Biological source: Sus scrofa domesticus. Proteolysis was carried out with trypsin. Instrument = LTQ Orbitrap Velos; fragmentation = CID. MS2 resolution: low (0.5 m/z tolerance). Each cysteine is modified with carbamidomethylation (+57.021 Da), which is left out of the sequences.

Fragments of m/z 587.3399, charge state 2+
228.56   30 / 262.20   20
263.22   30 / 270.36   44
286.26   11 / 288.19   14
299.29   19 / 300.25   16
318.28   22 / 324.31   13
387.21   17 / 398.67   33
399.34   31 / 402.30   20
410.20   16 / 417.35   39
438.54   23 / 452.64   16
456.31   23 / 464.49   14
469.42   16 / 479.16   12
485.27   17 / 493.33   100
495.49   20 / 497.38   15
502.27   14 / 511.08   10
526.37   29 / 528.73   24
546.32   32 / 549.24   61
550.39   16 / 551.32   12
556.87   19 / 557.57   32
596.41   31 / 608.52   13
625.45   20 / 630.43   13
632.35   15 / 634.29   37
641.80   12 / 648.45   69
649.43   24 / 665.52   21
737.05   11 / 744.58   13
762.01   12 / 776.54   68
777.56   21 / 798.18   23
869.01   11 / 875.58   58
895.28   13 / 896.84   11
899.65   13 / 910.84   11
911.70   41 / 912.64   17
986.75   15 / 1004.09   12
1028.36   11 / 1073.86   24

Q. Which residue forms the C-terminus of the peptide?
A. The residue is arginine (R).

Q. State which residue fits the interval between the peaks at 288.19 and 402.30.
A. Peak-to-peak difference 114.11; matches asparagine (N), residue mass 114.04.

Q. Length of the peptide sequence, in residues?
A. Length: 10 residues.

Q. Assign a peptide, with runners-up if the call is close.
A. AVQVQVFNLR
Reliability: firm

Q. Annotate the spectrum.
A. 288.19 -> y2, 402.30 -> y3, 549.24 -> y4, 648.45 -> y5, 776.54 -> y6, 875.58 -> y7, 438.54 -> y7^2, 299.29 -> b3, 526.37 -> b5, 625.45 -> b6, 550.39 -> y4 M+1, 649.43 -> y5 M+1, 777.56 -> y6 M+1

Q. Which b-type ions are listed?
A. b3, b5 and b6.